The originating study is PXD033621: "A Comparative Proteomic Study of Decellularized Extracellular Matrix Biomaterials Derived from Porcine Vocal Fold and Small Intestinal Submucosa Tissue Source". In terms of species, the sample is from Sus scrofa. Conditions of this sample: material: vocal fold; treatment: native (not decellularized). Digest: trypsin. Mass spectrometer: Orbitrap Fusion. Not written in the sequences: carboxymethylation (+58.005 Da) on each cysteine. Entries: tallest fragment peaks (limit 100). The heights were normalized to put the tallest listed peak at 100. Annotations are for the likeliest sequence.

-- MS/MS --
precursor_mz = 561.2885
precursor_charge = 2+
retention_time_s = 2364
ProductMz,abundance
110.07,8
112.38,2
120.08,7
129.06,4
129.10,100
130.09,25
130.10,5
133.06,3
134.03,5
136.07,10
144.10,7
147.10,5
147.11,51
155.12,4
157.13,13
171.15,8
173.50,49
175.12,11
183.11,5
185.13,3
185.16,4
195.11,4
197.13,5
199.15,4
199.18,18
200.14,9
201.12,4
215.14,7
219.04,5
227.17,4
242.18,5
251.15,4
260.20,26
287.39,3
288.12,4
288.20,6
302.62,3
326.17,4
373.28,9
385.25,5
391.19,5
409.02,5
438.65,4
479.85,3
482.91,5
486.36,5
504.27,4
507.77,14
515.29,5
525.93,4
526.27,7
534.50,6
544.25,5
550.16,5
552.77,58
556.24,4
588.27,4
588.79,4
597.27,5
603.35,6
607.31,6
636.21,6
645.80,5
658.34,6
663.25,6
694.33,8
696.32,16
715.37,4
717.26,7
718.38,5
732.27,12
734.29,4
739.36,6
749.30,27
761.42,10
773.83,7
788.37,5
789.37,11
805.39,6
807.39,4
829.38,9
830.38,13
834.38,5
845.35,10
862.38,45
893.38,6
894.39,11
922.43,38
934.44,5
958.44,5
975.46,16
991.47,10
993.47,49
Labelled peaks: {"y1-H2O+": 129.10, "y1-NH3+": 130.09, "y1+": 147.11, "b2-NH3+": 183.11, "internal LL-CO": 199.18, "b2+": 200.14, "internal LL": 227.17, "y2-H2O+": 242.18, "y2+": 260.20, "y3+": 373.28, "y4+": 486.36, "internal CNCL": 550.16, "p-NH3++": 552.77, "b5+": 636.21, "b6-NH3+": 732.27, "b6+": 749.30, "y6+": 761.42, "a7+": 834.38, "b7-NH3+": 845.35, "b7+": 862.38, "y7+": 922.43, "b8-NH3+": 958.44, "b8+": 975.46, "y8+": 993.47}
Top hit: KACNCLLLK, near certain
Molecular formula: C47H84N12O15S2 | Theoretical neutral mass: 1120.5621 Da | Error: +0.4 ppm | Explained intensity: 54% | Backbone bonds with an ion: 7 of 8